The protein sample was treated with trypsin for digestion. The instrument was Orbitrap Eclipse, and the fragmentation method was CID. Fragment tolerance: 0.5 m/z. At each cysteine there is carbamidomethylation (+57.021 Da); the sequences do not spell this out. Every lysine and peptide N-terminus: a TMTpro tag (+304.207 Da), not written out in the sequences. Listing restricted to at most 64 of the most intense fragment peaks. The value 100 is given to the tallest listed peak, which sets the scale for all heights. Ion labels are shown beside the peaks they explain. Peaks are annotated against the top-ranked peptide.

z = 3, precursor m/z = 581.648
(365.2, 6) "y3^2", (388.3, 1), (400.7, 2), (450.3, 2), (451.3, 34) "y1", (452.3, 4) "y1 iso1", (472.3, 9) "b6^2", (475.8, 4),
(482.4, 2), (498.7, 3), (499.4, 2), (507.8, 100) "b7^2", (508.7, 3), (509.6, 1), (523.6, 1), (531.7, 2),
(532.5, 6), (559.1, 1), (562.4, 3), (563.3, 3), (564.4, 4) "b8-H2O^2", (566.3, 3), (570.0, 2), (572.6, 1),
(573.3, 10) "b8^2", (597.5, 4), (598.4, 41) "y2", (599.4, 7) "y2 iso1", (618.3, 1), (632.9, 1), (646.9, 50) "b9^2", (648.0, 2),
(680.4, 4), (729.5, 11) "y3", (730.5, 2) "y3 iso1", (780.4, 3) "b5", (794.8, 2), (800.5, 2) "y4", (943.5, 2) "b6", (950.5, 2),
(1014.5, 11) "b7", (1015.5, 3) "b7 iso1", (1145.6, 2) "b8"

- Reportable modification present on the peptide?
  No, nothing to report.

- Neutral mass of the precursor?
  Mass (neutral) 1741.922 Da, computed as (m/z − 1.00728) × 3.

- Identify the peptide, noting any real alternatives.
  {"TSTADYAMFK": 0.99}